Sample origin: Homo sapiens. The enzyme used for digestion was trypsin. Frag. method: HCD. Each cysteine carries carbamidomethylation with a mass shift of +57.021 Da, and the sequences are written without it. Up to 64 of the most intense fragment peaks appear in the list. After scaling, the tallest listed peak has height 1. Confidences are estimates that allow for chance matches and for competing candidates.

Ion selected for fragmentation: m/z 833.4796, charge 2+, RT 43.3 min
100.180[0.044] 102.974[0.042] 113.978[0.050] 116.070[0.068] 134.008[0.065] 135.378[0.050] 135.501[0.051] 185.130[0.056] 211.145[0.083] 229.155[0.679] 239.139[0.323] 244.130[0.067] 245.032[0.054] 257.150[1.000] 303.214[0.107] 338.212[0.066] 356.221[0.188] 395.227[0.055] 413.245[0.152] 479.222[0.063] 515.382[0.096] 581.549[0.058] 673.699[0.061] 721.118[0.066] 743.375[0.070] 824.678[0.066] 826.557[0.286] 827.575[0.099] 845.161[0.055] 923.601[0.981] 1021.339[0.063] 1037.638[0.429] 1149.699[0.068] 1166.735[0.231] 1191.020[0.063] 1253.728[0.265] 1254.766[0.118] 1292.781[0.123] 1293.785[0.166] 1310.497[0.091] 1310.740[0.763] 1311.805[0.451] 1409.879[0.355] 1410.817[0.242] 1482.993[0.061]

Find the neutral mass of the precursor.
1664.945 Da; that is (m/z − 1.00728) times 2.

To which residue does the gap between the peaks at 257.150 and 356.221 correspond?
Delta = 99.071; match: valine (V) (residue mass 99.068).

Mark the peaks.
116.070 -> a1, 211.145 -> PL internal, 229.155 -> a2, 239.139 -> b2-H2O, 244.130 -> VGS internal, 257.150 -> b2, 303.214 -> y2, 338.212 -> b3-H2O, 356.221 -> b3, 395.227 -> b4-H2O, 413.245 -> b4, 826.557 -> y7, 923.601 -> y8, 1037.638 -> y9, 1253.728 -> y11, 1310.740 -> y12

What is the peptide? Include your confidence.
  (+42.01)-TLVGSENPPLTVIRK [99%]

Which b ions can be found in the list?
b2, b3 and b4.

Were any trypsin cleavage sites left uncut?
No cut occurred after R14, so the count is 1.

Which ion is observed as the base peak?
m/z 257.150 is identified as b2, representing the first 2 residues (TL), charge 1+.